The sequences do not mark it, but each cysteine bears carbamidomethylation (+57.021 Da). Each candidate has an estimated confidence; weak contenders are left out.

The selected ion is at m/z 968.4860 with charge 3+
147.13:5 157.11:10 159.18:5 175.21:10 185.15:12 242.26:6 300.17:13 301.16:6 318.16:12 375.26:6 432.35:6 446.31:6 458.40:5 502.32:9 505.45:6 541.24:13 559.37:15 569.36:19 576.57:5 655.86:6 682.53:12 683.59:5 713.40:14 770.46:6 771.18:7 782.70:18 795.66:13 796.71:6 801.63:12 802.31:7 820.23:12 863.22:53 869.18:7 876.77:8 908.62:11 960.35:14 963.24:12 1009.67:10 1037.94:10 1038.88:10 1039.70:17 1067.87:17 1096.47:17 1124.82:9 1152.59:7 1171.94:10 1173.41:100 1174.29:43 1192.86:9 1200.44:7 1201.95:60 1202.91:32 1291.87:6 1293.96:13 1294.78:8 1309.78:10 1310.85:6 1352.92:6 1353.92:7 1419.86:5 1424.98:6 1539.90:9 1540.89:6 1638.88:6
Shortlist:
1. ALDW[+15.9949]GPGGGPDLIVDDGGDATLLIHEGVK, 0.75
Observed mass: 2902.436 Da
Fragment ions: {"147.13": "y(1)", "157.11": "a(2)", "185.15": "b(2)", "300.17": "b(3)", "432.35": "y(4)", "502.32": "b(4)", "505.45": "y(9)(2+)", "559.37": "b(5)", "569.36": "y(5)", "682.53": "y(6)", "683.59": "y(6) M+1", "713.40": "b(7)", "782.70": "y(24)(3+)", "795.66": "y(7) or y(25)-18(3+)", "801.63": "y(25)(3+)", "820.23": "y(16)(2+)", "863.22": "y(26)-18(3+) or y(26)-17(3+)", "869.18": "y(26)(3+)", "876.77": "y(17)(2+)", "908.62": "y(8)", "1009.67": "y(9)", "1038.88": "y(20)(2+)", "1067.87": "y(21)(2+)", "1096.47": "y(22)(2+)", "1124.82": "y(23)(2+)", "1152.59": "b(12)", "1173.41": "y(24)(2+)", "1192.86": "y(25)-18(2+)", "1201.95": "y(25)(2+)", "1291.87": "y(13)-18", "1293.96": "y(26)-18(2+)", "1309.78": "y(13)", "1310.85": "y(13) M+1", "1424.98": "y(14)", "1539.90": "y(15)", "1540.89": "y(15) M+1", "1638.88": "y(16)"}

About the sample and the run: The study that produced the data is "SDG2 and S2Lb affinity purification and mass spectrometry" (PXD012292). The sample was obtained from Arabidopsis thaliana. Conditions of this sample: material: seedlings; time: 10 days old. enzyme=trypsin. Measured on Orbitrap Fusion. Fragment tolerance: 0.5 m/z.